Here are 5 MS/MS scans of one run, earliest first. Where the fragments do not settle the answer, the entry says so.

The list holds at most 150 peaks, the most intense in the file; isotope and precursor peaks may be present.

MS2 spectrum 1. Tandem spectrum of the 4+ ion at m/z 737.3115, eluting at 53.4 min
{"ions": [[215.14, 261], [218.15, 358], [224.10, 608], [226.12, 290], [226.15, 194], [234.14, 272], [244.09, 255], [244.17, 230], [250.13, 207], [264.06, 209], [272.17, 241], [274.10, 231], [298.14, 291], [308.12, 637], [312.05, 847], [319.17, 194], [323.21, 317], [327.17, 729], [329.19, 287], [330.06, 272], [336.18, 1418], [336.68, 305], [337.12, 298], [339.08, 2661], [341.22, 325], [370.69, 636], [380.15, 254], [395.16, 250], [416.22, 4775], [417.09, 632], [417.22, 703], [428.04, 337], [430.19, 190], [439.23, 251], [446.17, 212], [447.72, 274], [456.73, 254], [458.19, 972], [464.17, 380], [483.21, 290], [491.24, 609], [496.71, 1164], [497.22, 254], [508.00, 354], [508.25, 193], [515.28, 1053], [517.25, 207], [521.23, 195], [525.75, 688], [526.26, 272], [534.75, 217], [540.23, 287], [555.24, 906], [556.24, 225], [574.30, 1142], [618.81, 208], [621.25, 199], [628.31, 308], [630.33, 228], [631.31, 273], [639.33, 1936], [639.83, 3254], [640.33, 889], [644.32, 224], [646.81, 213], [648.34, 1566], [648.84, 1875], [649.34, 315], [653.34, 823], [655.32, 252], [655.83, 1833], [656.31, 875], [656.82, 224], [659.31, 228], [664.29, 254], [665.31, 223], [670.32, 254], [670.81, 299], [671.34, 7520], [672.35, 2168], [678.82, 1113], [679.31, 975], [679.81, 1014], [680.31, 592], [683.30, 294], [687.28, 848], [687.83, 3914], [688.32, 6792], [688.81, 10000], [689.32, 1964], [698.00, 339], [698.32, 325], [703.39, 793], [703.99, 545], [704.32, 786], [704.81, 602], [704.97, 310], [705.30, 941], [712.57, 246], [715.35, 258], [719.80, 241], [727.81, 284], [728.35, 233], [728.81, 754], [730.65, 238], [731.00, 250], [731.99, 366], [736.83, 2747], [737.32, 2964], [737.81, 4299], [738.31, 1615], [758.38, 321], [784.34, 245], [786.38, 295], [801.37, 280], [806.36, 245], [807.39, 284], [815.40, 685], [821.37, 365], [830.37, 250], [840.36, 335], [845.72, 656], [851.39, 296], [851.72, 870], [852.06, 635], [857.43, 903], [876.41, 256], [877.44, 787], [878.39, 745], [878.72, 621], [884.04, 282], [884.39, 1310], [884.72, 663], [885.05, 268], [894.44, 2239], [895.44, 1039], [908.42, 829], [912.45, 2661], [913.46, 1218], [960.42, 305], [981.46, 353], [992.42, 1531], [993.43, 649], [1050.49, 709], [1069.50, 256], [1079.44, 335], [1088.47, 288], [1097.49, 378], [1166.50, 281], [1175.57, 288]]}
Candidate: T[Phospho]PPSSGEPPKSGDRSGYSS[Phospho]PGSPGTPGSR
Probability: 0.65
Other contenders: TPPS[Phospho]SGEPPKSGDRSGYSS[Phospho]PGSPGTPGSR 0.05
The doubt is over which residue is modified.
Matched peaks under the best match: 250.13 [y5-H2O++], 274.10 [internal SGE], 308.12 [internal SGY], 319.17 [y3+], 323.21 [internal PPK], 327.17 [y7-H2O++], 336.18 [y7++], 336.68 [y7++ isotope], 370.69 [y8-H2O++], 395.16 [internal SGYS], 416.22 [y4+], 417.22 [y4+ isotope], 447.72 [y10-H2O++], 456.73 [y10++], 458.19 [internal PSSGE], 491.24 [y11-H3PO4++], 534.75 [y12-H3PO4++], 540.23 [y11++], 574.30 [y6+], 653.34 [y7-H2O+], 671.34 [y7+], 672.35 [y7+ isotope], 758.38 [y8+], 815.40 [y9+], 894.44 [y10-H2O+], 895.44 [y10-H2O+ isotope], 912.45 [y10+], 913.46 [y10+ isotope], 981.46 [y11-H3PO4+], 1079.44 [y11+], 1097.49 [y22-NH3++]

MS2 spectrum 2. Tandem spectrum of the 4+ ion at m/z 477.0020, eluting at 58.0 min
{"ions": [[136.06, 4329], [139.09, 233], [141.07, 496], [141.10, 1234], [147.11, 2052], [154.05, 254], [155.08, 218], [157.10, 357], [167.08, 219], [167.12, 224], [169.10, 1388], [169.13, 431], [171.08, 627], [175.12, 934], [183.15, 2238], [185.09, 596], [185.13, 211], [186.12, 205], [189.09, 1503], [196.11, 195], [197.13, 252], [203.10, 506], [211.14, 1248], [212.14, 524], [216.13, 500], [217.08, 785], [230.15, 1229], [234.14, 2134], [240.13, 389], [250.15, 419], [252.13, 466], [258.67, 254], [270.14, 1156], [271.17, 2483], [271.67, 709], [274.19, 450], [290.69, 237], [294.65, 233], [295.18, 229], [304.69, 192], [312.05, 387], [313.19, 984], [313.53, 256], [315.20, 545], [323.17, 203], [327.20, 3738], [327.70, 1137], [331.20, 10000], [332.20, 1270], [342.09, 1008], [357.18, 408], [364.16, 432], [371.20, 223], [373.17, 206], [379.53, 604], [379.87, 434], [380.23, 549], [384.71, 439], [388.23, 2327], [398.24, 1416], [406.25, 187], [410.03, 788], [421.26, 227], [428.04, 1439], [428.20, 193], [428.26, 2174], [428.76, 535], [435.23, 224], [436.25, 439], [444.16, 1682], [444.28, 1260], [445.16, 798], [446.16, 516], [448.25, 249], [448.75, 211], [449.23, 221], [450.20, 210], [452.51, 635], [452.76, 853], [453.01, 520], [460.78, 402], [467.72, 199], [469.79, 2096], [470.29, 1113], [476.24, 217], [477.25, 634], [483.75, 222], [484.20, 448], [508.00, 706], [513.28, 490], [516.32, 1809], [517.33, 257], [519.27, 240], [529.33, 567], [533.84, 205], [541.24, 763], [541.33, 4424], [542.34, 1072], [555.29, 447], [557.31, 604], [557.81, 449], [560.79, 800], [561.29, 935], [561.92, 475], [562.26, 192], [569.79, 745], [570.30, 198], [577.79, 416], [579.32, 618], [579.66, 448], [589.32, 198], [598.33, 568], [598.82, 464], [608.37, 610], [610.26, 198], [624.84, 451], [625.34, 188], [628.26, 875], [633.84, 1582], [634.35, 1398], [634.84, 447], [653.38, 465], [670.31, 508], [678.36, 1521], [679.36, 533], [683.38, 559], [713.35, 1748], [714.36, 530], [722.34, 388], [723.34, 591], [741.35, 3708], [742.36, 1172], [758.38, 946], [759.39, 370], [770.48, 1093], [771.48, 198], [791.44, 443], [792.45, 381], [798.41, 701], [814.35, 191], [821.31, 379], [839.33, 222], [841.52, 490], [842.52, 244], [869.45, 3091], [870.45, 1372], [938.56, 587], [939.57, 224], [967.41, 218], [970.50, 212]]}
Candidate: ADSRES[Phospho]LKPATKPLPSK
Probability: 0.50
Other contenders: ADS[Phospho]RESLKPATKPLPSK 0.50
The doubt is over which residue is modified.
Matched peaks under the best match: 141.10 [internal PA-CO], 147.11 [y1+], 157.10 [y3-H2O++], 167.08 [internal PS-H2O], 169.10 [internal PA], 183.15 [internal PL-CO], 185.09 [internal PS], 211.14 [internal PL], 212.14 [internal TK-H2O], 216.13 [y2-H2O+], 230.15 [internal TK], 234.14 [y2+], 252.13 [internal PAT-H2O], 270.14 [internal PAT], 271.17 [y5++], 271.67 [y5++ isotope], 313.19 [y3-H2O+], 313.53 [y9+++], 331.20 [y3+], 332.20 [y3+ isotope], 398.24 [internal KPAT], 421.26 [y8++], 435.23 [b8-H3PO4++], 444.28 [y4+], 452.51 [precursor-H3PO4++++], 452.76 [precursor-H3PO4++++ isotope], 453.01 [precursor-H3PO4++++ 2nd isotope], 460.78 [y9-H2O++], 469.79 [y9++], 470.29 [y9++ isotope], 483.75 [b9-H3PO4++], 519.27 [b10-H3PO4++], 533.84 [y10++], 541.24 [b5-H2O+], 541.33 [y5+], 542.34 [y5+ isotope], 569.79 [b11-H3PO4++], 570.30 [b11-H3PO4++ isotope], 608.37 [internal PATKPL], 628.26 [b6-H3PO4+], 633.84 [b12-H3PO4++], 634.35 [b12-H3PO4++ isotope], 634.84 [b12-H3PO4++ 2nd isotope], 741.35 [b7-H3PO4+], 742.36 [b7-H3PO4+ isotope], 770.48 [y7+], 771.48 [y7+ isotope], 821.31 [b7-H2O+], 839.33 [b7+], 841.52 [y8+], 842.52 [y8+ isotope], 869.45 [b8-H3PO4+], 870.45 [b8-H3PO4+ isotope], 938.56 [y9+], 939.57 [y9+ isotope]

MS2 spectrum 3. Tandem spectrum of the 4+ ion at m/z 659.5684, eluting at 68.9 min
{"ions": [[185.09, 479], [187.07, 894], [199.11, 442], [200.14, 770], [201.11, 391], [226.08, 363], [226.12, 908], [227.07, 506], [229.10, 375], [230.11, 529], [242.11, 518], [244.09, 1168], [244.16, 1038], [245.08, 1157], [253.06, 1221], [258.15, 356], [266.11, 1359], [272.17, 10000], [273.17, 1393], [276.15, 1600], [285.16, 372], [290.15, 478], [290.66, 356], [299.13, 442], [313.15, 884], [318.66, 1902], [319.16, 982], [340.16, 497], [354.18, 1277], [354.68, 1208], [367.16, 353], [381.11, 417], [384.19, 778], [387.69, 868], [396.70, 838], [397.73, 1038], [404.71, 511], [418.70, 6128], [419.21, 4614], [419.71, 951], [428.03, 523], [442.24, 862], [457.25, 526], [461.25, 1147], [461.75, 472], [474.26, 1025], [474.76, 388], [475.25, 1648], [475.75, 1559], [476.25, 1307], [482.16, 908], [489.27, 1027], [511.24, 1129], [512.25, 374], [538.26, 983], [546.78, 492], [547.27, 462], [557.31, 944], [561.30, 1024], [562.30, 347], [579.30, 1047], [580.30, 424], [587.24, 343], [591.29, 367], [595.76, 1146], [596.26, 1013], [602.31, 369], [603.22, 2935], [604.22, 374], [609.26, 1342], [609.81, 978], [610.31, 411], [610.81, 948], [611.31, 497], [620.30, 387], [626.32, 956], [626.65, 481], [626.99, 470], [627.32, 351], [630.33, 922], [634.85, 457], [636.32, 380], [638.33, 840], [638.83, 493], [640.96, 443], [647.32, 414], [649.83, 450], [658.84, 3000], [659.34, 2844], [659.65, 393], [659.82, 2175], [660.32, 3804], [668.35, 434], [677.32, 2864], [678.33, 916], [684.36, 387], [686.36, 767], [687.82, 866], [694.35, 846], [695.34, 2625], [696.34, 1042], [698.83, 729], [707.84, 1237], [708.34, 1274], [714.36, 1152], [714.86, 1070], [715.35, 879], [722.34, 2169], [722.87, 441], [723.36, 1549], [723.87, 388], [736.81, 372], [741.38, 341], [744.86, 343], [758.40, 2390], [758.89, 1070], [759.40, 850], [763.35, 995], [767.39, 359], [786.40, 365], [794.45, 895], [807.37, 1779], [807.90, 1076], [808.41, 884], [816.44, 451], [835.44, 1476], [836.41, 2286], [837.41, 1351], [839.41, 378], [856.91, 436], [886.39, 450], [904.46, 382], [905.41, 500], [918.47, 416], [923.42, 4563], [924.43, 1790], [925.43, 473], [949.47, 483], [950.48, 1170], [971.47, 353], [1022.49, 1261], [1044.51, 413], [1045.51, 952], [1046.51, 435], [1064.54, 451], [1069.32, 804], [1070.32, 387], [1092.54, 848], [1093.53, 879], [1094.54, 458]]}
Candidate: SPGAPTPSPMVAQGTQT[Phospho]PHRPSTPR
Probability: 0.75
Other contenders: SPGAPTPSPMVAQGT[Phospho]QTPHRPSTPR 0.25
The doubt is over which residue is modified.
Matched peaks under the best match: 185.09 [b2+], 226.12 [internal PGA], 242.11 [b3+], 272.17 [y2+], 273.17 [y2+ isotope], 285.16 [a4+], 313.15 [b4+], 442.24 [y4-H2O+], 474.26 [y8++], 511.24 [b6+], 512.25 [internal PSPMV], 557.31 [y5+], 620.30 [y10-NH3++], 630.33 [y11-H3PO4++], 677.32 [b8-H2O+], 678.33 [b8-H2O+ isotope], 695.34 [b8+], 698.83 [y12-H2O++], 707.84 [y12++], 708.34 [y12++ isotope], 722.87 [y13-H3PO4++], 758.40 [y14-H3PO4++], 758.89 [y14-H3PO4++ isotope], 759.40 [y14-H3PO4++ 2nd isotope], 763.35 [y13-NH3++], 807.37 [y14++], 856.91 [y15++], 905.41 [b10-H2O+], 923.42 [b10+], 924.43 [b10+ isotope], 925.43 [b10+ 2nd isotope], 1022.49 [b11+], 1064.54 [y20-H3PO4++], 1093.53 [b12+], 1094.54 [b12+ isotope]

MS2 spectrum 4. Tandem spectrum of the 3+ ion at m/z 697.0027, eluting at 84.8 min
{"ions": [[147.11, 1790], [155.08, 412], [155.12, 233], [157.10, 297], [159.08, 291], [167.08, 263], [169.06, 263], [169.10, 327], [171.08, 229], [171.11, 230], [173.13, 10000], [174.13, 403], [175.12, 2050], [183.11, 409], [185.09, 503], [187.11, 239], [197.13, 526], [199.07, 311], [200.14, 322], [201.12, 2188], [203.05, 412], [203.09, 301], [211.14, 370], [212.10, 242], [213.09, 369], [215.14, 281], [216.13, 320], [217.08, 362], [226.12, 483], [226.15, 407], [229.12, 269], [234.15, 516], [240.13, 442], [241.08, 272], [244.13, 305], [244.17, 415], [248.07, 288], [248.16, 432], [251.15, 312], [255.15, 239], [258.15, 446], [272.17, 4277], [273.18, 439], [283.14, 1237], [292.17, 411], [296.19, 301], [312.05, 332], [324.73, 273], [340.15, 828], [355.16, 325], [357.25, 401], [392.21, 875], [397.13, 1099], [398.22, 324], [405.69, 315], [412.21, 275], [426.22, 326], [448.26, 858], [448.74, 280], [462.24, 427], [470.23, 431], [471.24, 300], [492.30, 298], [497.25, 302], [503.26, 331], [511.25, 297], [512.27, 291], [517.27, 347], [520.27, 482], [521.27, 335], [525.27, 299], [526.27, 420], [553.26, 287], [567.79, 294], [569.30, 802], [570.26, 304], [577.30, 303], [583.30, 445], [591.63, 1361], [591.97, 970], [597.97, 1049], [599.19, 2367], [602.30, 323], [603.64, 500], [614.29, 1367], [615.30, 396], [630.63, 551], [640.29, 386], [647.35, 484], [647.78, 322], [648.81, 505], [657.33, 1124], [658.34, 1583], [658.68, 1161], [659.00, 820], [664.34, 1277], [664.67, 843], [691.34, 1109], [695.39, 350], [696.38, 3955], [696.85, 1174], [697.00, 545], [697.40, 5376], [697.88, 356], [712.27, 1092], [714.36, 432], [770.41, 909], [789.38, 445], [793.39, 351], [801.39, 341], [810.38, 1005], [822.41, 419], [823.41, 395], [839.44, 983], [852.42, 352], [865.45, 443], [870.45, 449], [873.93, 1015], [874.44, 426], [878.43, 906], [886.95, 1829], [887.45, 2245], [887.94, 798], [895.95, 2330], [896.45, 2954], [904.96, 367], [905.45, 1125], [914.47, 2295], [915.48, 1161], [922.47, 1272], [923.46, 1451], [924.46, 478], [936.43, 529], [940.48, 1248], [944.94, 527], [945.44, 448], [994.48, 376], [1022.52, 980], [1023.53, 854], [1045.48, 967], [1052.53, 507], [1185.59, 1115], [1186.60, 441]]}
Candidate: SLPDRTPFHTS[Phospho]LHQGTSK
Probability: 0.95
Other contenders: SLPDRTPFHT[Phospho]SLHQGTSK 0.05
The doubt is over which residue is modified.
Matched peaks under the best match: 147.11 [y1+], 173.13 [a2+], 174.13 [a2+ isotope], 183.11 [b2-H2O+], 201.12 [b2+], 216.13 [y2-H2O+], 234.15 [y2+], 392.21 [y4+], 448.74 [b8-H2O++], 470.23 [internal PDRT], 517.27 [b9-H2O++], 520.27 [y5+], 521.27 [y5+ isotope], 526.27 [b9++], 567.79 [b10-H2O++], 569.30 [b5+], 657.33 [y6+], 664.34 [precursor-H3PO4+++], 664.67 [precursor-H3PO4+++ isotope], 697.00 [precursor+++], 714.36 [internal PDRTPF], 770.41 [y7+], 839.44 [y8-H3PO4+], 895.95 [y16-H3PO4++], 896.45 [b8-H2O+], 914.47 [b8+], 915.48 [b8+ isotope], 936.43 [y16-NH3++], 940.48 [y9-H3PO4+], 944.94 [y16++], 945.44 [y16++ isotope]

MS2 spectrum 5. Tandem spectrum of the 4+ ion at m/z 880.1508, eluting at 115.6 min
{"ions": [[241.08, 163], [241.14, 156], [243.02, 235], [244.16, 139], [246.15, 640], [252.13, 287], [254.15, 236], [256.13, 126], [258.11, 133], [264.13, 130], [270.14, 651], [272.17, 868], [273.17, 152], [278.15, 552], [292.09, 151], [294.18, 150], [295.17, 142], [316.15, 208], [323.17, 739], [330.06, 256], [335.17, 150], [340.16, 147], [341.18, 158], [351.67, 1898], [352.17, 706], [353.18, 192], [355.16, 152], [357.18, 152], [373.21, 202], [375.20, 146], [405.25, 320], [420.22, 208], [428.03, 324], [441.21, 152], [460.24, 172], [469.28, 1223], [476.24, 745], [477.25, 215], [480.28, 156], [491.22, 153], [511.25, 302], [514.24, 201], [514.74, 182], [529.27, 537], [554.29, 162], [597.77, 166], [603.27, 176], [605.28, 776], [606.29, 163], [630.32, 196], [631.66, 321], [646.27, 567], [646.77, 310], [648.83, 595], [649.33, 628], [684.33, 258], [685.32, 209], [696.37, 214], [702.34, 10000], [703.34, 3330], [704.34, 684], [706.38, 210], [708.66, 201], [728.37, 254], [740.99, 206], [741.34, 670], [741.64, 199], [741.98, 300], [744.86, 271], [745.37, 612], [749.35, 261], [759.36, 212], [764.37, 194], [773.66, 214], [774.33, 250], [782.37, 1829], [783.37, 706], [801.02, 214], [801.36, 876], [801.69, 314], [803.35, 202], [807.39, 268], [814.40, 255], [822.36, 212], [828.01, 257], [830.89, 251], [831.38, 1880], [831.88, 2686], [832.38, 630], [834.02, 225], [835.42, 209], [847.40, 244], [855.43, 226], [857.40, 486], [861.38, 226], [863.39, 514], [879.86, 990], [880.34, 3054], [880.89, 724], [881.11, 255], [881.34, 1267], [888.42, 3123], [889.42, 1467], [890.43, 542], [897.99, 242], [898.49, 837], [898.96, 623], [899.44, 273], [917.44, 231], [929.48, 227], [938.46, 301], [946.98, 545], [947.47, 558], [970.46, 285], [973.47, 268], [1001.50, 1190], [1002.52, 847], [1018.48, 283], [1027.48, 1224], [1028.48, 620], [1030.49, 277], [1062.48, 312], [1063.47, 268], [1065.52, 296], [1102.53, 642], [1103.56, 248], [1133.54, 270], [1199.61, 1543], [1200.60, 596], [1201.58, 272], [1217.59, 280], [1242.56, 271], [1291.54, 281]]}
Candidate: ERSEKEAQS[Phospho]PS[Phospho]PPHPISM[Oxidation]GPPTLWPETEAR
Probability: 0.85
Matched peaks: 246.15 [y2+], 252.13 [internal GPP], 351.67 [y6++], 352.17 [y6++ isotope], 353.18 [internal GPPT], 375.20 [y3+], 476.24 [y4+], 477.25 [y4+ isotope], 514.24 [b9-H3PO4++], 514.74 [b9-H3PO4++ isotope], 605.28 [y5+], 630.32 [b5+], 646.27 [b11-H3PO4++], 646.77 [b11-H3PO4++ isotope], 648.83 [y11++], 649.33 [y11++ isotope], 684.33 [y6-H2O+], 685.32 [y6-NH3+], 702.34 [y6+], 703.34 [y6+ isotope], 704.34 [y6+ 2nd isotope], 741.34 [b6-H2O+], 759.36 [b6+], 773.66 [b20+++], 888.42 [y7+], 889.42 [y7+ isotope], 890.43 [y7+ 2nd isotope], 899.44 [y16++], 1001.50 [y8+], 1027.48 [b9-H3PO4+], 1028.48 [b9-H3PO4+ isotope], 1102.53 [y9+], 1199.61 [y10+], 1291.54 [b11-H3PO4+]

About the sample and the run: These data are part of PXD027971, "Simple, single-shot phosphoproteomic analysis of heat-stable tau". The study's record names Macaca mulatta and Rattus norvegicus. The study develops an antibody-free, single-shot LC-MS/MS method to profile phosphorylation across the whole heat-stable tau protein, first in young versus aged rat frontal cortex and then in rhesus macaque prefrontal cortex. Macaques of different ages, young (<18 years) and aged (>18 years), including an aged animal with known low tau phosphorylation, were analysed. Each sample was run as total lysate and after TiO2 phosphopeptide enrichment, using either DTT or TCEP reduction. Conditions of this sample: material: dorsolateral prefrontal cortex; time: 25.3 years of age; age group: aged; extract: heat-stable fraction, TiO2 phosphopeptide enrichment. The digest was prepared with trypsin. Analysis was carried out on Q Exactive.